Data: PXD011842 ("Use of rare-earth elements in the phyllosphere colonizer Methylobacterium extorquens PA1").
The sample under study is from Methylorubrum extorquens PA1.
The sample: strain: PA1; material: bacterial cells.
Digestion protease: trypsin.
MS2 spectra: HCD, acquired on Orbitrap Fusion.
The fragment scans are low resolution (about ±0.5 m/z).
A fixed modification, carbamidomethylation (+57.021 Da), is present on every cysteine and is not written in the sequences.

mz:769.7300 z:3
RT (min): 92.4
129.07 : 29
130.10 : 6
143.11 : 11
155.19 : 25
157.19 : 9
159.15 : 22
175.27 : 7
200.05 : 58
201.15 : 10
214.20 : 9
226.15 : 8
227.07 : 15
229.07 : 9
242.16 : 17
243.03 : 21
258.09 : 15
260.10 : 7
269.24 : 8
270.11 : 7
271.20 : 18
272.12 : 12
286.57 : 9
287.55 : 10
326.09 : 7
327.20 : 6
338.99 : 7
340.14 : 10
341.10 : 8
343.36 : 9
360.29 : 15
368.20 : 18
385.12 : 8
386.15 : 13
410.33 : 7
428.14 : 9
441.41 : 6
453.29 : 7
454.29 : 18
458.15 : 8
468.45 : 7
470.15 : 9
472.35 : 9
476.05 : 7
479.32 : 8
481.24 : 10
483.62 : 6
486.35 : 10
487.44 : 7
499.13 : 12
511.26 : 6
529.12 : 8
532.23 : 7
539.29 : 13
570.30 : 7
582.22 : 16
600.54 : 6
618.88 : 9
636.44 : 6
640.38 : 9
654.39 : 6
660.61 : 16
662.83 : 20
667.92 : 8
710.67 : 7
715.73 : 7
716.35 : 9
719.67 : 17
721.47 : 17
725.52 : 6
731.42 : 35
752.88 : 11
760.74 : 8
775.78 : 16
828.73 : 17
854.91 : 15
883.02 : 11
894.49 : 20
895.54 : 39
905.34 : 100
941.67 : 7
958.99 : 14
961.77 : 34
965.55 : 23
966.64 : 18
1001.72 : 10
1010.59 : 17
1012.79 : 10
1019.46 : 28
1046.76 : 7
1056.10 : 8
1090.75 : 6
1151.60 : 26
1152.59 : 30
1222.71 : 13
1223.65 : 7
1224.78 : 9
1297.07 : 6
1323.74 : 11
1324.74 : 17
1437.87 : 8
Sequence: GAAADLTGTLLTAWAYAGAGDGKR (very strong)
PTMs: none | Chemical formula: C101H159N29O33 | Monoisotopic mass: 2306.1655 Da | Explained intensity: 39% | Measured neutral mass: 2306.168 Da
Interpreted peaks: y18^2+ 905.34, b3 200.05, y8 731.42, y19^2+ 961.77, b2 129.07, y11 1151.60, y10 965.55, imm. W 159.15, y9 894.49, y10 M+1 966.64, b4 271.20, b5-H2O 368.20, b14-H2O 1324.74, y15^2+ 775.78, y3 360.29, b5 386.15, y12 1222.71, y13 1323.74, b6-H2O 481.24, y1-H2O 157.19, y5 532.23, y12 M+1 1223.65, y1 175.27